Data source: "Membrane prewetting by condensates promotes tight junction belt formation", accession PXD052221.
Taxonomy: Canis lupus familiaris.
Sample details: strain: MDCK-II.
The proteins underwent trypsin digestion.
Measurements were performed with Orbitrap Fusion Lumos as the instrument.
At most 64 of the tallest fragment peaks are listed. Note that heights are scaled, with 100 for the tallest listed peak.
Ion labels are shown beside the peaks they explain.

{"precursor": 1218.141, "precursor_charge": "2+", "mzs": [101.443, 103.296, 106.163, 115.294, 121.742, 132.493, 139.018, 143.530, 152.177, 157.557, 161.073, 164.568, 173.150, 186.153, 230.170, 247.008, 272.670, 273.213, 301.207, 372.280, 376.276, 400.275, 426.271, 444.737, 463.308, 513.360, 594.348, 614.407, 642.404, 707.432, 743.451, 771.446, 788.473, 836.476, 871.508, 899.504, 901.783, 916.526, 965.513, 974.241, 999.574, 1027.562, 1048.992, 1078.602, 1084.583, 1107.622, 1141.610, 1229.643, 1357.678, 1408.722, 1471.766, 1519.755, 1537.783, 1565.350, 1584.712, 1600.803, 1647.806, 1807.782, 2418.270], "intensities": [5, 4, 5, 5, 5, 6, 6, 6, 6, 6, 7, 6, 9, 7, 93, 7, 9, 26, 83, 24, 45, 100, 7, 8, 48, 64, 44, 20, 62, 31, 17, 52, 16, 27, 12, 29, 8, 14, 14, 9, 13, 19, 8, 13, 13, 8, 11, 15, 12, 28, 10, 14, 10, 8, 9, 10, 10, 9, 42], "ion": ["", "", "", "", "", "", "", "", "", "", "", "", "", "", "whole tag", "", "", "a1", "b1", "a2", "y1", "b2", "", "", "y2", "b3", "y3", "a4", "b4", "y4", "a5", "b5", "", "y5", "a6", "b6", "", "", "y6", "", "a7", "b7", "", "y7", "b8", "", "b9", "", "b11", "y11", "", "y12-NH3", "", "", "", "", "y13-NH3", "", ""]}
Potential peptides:
  [+229.1629]-AVLEEQQGGSELEELMSK[+229.1629] | 99%
Modifications: a TMT 6/10/11-plex tag on the N-terminus and a TMT 6/10/11-plex tag on K18
Calculated mass: 2434.2667 Da
Intensity explained: 76%
Backbone bonds with an ion: 16 of 17
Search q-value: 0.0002
Order not shown by the fragments: S10-E11